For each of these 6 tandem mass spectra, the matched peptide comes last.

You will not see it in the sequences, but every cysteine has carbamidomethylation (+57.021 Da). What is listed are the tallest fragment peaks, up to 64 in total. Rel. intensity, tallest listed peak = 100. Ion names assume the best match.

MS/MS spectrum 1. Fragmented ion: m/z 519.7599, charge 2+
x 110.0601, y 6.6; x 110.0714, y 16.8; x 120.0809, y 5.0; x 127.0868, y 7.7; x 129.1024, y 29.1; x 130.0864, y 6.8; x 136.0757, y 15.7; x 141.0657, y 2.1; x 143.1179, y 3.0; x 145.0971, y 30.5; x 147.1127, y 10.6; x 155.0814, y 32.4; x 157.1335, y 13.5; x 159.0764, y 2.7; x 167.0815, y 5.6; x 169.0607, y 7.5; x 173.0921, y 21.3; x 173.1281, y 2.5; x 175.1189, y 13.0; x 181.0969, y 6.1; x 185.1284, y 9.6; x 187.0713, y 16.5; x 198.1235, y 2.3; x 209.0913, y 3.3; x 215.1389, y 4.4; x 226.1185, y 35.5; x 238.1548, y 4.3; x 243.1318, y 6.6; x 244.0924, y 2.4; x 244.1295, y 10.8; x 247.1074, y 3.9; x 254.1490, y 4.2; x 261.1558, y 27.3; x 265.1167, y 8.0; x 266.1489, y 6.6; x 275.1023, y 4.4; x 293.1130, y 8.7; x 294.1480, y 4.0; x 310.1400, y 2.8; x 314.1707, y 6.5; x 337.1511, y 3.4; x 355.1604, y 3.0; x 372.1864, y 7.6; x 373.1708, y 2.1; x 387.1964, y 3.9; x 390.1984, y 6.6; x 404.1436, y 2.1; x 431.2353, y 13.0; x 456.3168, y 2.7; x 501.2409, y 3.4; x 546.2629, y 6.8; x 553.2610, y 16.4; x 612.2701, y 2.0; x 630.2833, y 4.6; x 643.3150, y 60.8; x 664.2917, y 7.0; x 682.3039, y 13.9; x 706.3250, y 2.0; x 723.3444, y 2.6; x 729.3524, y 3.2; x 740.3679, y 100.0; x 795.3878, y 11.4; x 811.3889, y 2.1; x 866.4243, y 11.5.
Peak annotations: 147.1127: y1 +K | 261.1558: y2 +N | 390.1984: y3 +E | 553.2610: y4 +Y | 682.3039: y5 +E | 795.3878: y6 +L | 866.4243: y7 +A | 173.0921: b2 +AT | 244.1295: b3 +A | 129.1024: y1-H2O | 130.0864: y1-NH3 | 372.1864: y3-H2O | 373.1708: y3-NH3 | 664.2917: y5-H2O | 155.0814: b2-H2O | 226.1185: b3-H2O | 145.0971: a2 | 314.1707: int. ALE | 136.0757: immonium Y
Candidate: ATALEYENK
Confidence: almost certain
Bonds covered: 7 of 8

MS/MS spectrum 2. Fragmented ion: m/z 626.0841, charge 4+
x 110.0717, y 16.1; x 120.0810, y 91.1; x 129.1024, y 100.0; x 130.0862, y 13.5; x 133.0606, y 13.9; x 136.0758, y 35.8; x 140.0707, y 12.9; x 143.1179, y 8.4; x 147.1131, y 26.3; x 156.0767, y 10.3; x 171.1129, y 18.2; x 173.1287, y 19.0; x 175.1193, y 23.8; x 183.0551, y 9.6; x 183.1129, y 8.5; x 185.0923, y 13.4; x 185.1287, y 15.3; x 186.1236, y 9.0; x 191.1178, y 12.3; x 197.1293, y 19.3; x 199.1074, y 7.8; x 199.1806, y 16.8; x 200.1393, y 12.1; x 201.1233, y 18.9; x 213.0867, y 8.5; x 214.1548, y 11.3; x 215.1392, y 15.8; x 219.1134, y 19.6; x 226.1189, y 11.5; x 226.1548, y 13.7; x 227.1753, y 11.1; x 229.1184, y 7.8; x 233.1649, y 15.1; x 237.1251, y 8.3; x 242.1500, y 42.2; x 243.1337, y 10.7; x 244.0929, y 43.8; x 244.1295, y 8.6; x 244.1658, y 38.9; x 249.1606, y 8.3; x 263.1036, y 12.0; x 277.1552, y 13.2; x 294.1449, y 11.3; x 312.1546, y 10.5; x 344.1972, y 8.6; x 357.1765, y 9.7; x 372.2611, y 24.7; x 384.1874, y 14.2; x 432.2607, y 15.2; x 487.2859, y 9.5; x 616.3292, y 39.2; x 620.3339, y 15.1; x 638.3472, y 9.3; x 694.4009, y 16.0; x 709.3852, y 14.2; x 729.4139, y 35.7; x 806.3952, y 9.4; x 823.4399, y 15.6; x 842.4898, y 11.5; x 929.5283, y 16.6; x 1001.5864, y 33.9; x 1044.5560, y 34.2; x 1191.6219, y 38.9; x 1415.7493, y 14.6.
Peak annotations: 147.1131: y1 +K | 244.1658: y2 +P | 372.2611: y3 +K | 487.2859: y4 +D | 616.3292: y5 +E | 729.4139: y6 +L | 842.4898: y7 +L | 929.5283: y8 +S | 1044.5560: y9 +D | 1191.6219: y10 +F | 129.1024: y1-H2O | 130.0862: y1-NH3 | 226.1548: y2-H2O | 1415.7493: y12-NH3 | 213.0867: b2-H2O | 312.1546: b3-H2O | 638.3472: b6-H2O | 709.3852: b7-H2O | 823.4399: b8-H2O | 357.1765: int. LDQ | 384.1874: int. PTAN | 120.0810: immonium F
Candidate: ETVKPTANLDQLFDSLLEDKPK
Confidence: highly likely
Bonds covered: 10 of 21
Protein match: Uncharacterized protein LOC118262687 isoform X1 (LOC118262687, A0A9R0EFS3)
Species: Spodoptera frugiperda

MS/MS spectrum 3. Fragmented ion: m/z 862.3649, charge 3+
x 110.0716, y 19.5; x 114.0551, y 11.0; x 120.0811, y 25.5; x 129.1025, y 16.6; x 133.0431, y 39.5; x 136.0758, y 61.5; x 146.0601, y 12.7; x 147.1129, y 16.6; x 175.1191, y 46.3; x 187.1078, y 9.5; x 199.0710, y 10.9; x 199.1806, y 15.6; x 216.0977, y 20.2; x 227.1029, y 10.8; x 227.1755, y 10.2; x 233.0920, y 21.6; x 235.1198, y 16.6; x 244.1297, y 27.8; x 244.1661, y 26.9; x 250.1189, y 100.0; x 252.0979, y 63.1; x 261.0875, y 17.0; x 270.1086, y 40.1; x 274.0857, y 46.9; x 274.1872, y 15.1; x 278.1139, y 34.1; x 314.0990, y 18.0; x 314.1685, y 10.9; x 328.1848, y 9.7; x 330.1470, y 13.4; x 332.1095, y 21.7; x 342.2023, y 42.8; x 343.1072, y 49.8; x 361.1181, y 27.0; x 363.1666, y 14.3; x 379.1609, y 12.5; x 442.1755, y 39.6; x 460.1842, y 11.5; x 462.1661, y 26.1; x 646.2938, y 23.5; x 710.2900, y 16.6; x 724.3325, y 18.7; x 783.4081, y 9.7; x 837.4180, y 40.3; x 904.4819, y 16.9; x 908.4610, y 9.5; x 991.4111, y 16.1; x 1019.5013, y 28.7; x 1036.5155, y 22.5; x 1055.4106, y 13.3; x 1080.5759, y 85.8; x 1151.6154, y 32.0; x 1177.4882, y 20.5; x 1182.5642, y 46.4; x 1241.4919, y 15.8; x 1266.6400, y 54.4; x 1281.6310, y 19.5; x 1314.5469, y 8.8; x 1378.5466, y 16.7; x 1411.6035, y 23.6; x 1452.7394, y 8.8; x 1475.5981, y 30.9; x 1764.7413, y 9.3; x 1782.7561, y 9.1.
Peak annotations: 175.1191: y1 +R | 710.2900: y5 | 1055.4106: y8 +ETD | 1241.4919: y9 +W | 1378.5466: y10 +H | 1475.5981: y11 +P | 278.1139: b2 +NY | 379.1609: b3 +T | 646.2938: y5-CH4SO | 991.4111: y8-CH4SO | 1177.4882: y9-CH4SO | 1314.5469: y10-CH4SO | 1411.6035: y11-CH4SO | 1782.7561: y14-CH4SO | 261.0875: b2-NH3 | 250.1189: a2 | 363.1666: int. TNF | 110.0716: immonium H | 120.0811: immonium F | 136.0758: immonium Y
Candidate: NYTNFVEQNPHWETDWM[Oxidation]SDR
Confidence: highly likely
Bonds covered: 8 of 19

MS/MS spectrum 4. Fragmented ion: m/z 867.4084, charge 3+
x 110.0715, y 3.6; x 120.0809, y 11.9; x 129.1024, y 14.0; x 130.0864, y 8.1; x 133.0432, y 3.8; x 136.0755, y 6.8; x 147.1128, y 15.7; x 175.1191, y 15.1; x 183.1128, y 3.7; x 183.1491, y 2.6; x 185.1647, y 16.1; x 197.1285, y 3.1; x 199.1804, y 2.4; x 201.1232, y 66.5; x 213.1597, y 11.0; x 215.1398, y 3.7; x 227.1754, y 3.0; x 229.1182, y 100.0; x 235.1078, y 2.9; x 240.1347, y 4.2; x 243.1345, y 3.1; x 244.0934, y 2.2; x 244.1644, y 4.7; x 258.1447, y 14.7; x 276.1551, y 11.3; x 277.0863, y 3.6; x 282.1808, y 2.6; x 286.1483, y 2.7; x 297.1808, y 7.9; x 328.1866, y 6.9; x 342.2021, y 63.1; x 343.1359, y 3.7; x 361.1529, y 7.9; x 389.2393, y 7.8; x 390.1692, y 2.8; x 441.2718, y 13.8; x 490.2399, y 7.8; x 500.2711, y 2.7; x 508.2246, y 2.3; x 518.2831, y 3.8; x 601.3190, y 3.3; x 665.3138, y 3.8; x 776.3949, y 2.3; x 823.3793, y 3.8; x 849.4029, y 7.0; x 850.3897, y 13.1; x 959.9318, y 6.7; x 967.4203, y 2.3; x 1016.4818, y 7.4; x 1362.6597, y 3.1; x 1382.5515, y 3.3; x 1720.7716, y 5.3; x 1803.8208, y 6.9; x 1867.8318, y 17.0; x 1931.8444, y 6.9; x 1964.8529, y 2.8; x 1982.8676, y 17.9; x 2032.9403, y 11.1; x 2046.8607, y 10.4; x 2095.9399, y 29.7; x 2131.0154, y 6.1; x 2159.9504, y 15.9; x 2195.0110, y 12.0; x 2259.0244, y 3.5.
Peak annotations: 147.1128: y1 +K | 276.1551: y2 +E | 389.2393: y3 +I | 518.2831: y4 +E | 665.3138: y5 +M[Oxidation] | 1931.8444: y15 | 2046.8607: y16 +D | 2159.9504: y17 +L | 2259.0244: y18 +V | 229.1182: b2 +DL | 342.2021: b3 +L | 441.2718: b4 +V | 129.1024: y1-H2O | 130.0864: y1-NH3 | 258.1447: y2-H2O | 500.2711: y4-H2O | 601.3190: y5-CH4SO | 1362.6597: y11-CH4SO | 1720.7716: y14-CH4SO | 1867.8318: y15-CH4SO | 1982.8676: y16-CH4SO | 2095.9399: y17-CH4SO | 2195.0110: y18-CH4SO | 959.9318: b16-NH3 2+ | 201.1232: a2 | 185.1647: int. LV-CO | 199.1804: int. LL-CO | 213.1597: int. LV | 215.1398: int. EI-CO | 227.1754: int. LL | 243.1345: int. EI | 244.0934: int. NE | 277.0863: int. M[Oxidation]E | 286.1483: int. RE | 328.1866: int. VLD | 390.1692: int. EIM[Oxidation] | 120.0809: immonium F
Candidate: DLLVLDFNEDM[Oxidation]SREEIM[Oxidation]EIEK
Confidence: almost certain
Bonds covered: 10 of 20

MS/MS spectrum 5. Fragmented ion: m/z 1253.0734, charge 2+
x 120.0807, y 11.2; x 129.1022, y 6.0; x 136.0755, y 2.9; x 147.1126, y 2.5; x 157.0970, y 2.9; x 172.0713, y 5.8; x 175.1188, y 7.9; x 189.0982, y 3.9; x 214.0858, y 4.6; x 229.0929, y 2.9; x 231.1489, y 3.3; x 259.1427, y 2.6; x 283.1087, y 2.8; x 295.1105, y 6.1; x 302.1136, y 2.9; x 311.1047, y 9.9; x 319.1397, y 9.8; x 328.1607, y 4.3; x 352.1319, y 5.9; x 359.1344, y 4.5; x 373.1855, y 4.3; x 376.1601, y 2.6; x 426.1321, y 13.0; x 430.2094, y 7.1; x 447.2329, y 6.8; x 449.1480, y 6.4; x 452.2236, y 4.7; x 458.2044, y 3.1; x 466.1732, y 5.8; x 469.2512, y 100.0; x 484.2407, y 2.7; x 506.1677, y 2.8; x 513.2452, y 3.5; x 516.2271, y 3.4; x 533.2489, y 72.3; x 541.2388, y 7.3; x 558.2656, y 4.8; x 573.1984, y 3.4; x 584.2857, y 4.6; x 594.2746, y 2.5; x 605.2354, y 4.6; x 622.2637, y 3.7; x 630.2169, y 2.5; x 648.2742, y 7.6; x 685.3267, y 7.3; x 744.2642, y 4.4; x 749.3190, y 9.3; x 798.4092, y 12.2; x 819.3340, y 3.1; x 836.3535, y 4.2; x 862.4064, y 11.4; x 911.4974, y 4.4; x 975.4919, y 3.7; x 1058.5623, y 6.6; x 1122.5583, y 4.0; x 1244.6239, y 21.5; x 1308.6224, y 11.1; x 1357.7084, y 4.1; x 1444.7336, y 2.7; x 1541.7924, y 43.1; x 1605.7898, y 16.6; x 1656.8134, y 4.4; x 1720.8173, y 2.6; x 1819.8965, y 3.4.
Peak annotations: 175.1188: y1 +R | 533.2489: y4 +PNM[Oxidation] | 648.2742: y5 +D | 749.3190: y6 +T | 862.4064: y7 +L | 975.4919: y8 +I | 1122.5583: y9 +F | 1308.6224: y11 +GE | 1605.7898: y14 +PSI | 1720.8173: y15 +D | 157.0970: b2 +GV | 328.1607: b4 +NG | 622.2637: b6 +FM[Oxidation] | 469.2512: y4-CH4SO | 516.2271: y4-NH3 | 685.3267: y6-CH4SO | 798.4092: y7-CH4SO | 911.4974: y8-CH4SO | 1058.5623: y9-CH4SO | 1244.6239: y11-CH4SO | 1357.7084: y12-CH4SO | 1444.7336: y13-CH4SO | 1541.7924: y14-CH4SO | 1656.8134: y15-CH4SO | 458.2044: b5-NH3 | 558.2656: b6-CH4SO | 605.2354: b6-NH3 | 836.3535: b8-CH4SO | 129.1022: a2 | 319.1397: int. NGF | 352.1319: int. GFM[Oxidation] | 359.1344: int. PNM[Oxidation] | 426.1321: int. M[Oxidation]YD | 466.1732: int. NGFM[Oxidation] | 484.2407: int. PSIGE | 573.1984: int. FM[Oxidation]YD | 120.0807: immonium F | 136.0755: immonium Y
Candidate: GVNGFM[Oxidation]YDPSIGEFILTDPNM[Oxidation]R
Confidence: almost certain
Bonds covered: 13 of 21

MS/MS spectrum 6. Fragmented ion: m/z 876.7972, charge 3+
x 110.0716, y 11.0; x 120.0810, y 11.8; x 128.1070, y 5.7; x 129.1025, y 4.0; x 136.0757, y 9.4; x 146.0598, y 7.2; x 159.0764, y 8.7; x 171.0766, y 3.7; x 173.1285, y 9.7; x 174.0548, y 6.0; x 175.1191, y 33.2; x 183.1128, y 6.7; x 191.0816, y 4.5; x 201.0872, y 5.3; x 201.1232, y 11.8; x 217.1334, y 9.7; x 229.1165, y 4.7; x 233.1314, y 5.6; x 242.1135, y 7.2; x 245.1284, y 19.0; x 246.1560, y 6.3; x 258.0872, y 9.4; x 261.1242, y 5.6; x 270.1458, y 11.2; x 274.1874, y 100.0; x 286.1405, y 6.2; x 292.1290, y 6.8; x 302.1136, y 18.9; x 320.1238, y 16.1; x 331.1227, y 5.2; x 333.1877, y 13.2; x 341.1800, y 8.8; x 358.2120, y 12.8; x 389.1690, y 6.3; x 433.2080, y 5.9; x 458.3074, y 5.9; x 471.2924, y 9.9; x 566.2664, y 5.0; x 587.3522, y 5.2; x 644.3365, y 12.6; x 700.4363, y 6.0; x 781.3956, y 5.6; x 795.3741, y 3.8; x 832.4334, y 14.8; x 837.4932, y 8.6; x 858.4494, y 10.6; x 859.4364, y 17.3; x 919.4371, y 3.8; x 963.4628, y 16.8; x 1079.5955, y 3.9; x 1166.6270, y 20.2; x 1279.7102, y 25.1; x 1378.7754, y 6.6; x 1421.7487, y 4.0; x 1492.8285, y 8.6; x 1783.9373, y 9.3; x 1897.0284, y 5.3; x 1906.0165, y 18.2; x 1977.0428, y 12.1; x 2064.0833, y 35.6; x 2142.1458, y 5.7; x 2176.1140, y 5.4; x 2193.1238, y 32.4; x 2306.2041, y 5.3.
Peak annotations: 175.1191: y1 +R | 246.1560: y2 +A | 458.3074: y4 +VI | 587.3522: y5 +E | 700.4363: y6 +L | 837.4932: y7 +H | 1079.5955: y9 +NQ | 1166.6270: y10 +S | 1279.7102: y11 +L | 1378.7754: y12 +V | 1492.8285: y13 +N | 1783.9373: y15 +YQ | 1897.0284: y16 +L | 201.1232: b2 +VT | 183.1128: b2-H2O | 270.1458: b3-H2O | 341.1800: b4-H2O | 173.1285: a2 | 358.2120: int. PFL | 389.1690: int. TSAE | 110.0716: immonium H | 120.0810: immonium F | 136.0757: immonium Y
Candidate: VTSAEPFLYQNVLSNQHLEVIAR
Confidence: almost certain
Bonds covered: 14 of 22

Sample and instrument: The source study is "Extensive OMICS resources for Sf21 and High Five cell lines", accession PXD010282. Species listed for the study: Spodoptera frugiperda and Trichoplusia ni. The protein sample was treated with trypsin for digestion. Fragments with a clear isotope pattern were recalculated as singly charged ions.